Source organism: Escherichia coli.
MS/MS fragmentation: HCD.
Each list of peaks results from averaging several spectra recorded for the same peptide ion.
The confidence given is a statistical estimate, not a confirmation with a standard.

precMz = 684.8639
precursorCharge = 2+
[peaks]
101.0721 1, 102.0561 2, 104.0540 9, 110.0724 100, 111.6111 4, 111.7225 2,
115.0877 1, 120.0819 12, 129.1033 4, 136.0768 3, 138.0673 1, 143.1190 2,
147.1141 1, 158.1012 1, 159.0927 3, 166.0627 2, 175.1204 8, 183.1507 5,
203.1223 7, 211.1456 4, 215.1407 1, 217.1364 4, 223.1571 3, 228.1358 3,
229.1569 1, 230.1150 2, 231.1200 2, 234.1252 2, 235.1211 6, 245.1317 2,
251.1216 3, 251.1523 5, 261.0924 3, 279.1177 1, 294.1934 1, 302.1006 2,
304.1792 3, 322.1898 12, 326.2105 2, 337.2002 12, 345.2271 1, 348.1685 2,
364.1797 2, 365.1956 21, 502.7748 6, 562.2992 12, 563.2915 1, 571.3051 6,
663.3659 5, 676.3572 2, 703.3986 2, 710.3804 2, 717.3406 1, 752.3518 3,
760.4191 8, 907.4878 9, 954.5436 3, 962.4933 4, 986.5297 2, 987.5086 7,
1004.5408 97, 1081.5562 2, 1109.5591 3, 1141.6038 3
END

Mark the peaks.
y1 (175.1204), y6 (703.3986), y7 (760.4191), y8 (907.4878), y9 (1004.5408), y9++ (502.7748), y10 (1141.6038), y10++ (571.3051), b2 (228.1358), b3 (365.1956), y9-NH3 (987.5086), a3 (337.2002), prec-NH3++ (676.3572), PF-CO internal (217.1364), LH-CO internal (223.1571), HP internal (235.1211), PF internal (245.1317), LH internal (251.1523), Imm-M (104.0540), Imm-H (110.0724), Imm-F (120.0819)

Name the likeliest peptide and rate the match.
[Carbamyl]-ALHPFGGINMIR
Match probability: 99%

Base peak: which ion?
The peak at m/z 110.0724 is the ion Imm-H, which here means the immonium ion of histidine.